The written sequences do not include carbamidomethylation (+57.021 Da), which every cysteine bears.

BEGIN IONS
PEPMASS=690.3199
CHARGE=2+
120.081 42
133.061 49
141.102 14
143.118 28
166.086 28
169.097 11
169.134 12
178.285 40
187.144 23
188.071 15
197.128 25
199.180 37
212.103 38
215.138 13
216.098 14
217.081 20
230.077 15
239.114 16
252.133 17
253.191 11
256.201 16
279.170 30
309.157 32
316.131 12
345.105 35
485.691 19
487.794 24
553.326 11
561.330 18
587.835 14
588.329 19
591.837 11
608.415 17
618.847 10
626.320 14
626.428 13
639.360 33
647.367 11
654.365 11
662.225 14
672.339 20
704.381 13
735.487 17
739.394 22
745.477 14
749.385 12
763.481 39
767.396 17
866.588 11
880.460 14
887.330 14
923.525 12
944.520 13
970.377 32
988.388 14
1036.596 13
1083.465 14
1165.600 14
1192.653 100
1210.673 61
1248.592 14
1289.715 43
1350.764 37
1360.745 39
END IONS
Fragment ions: 120.081 [imm F], 166.086 [y(1)], 217.081 [b(2)], 279.170 [y(2)], 662.225 [b(6)], 887.330 [b(8)], 970.377 [b(9)-H2O], 988.388 [b(9)], 1083.465 [b(10)-H2O]
Hits:
1. TDSEDNPQTLLF, 90%
Modifications: none | Molecular formula: C59H90N14O24 | Monoisotopic mass: 1378.6252 Da | Matched intensity: 15% | Bond coverage: 6 of 11 | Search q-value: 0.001 | Species: Mus musculus | Specificity: one end was not made by the enzyme

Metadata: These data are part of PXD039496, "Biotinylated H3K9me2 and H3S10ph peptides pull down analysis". The material is from Mus musculus. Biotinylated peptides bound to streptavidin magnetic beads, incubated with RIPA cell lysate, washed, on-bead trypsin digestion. Experimental condition: strain: EGFP-SSC cell line; material: spermatogonial stem cell lysate; treatment: H3K9me2 peptide bait; time: 48 h differentiation co-culture; extract: biotin-streptavidin peptide pull-down, on-bead digest. Proteins were cut into peptides with trypsin. Instrument for these spectra: Orbitrap Fusion Lumos. Multiply charged fragments may be listed at their singly charged m/z, since the data were charge-deconvoluted.